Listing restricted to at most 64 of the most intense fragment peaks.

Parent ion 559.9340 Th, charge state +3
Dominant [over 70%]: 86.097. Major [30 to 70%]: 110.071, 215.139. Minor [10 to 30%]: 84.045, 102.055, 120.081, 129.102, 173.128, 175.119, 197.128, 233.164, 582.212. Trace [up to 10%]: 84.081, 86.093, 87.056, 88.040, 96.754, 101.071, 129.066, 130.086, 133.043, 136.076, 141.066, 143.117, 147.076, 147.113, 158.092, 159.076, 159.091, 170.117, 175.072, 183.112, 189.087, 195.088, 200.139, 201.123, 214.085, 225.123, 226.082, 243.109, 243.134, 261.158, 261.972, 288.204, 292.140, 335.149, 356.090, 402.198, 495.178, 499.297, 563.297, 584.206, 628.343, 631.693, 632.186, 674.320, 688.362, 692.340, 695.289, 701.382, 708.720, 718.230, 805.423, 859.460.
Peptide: SSGGLNNDQIEQM(ox)IR [99%]
Mods: oxidation on M13
Error: +0.8 ppm
Intensity explained: 41%
Bond coverage: 7 of 14
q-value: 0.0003
From protein: Uncharacterized protein (TRIADDRAFT_64372, B3SBY2)
Order not fixed by the main ion series: G3-L5, N6-Q9, Q12-M13
Fragment assignments:
84.045 Imm-E-H2O
86.097 Imm-L/I
87.056 Imm-N
88.040 Imm-D
101.071 Imm-Q
102.055 Imm-E
147.076 a2
158.092 y1-NH3
175.072 b2
175.119 y1
214.085 b3-H2O
288.204 y2
402.198 b5
499.297 y4-CH4SO
563.297 y4
628.343 y5-CH4SO
692.340 y5
805.423 y6

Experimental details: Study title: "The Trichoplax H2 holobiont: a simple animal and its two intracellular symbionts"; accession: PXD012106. The sample was obtained from Trichoplax sp. H2. The peptides result from digestion with trypsin. Instrument and fragmentation method: Q Exactive, HCD.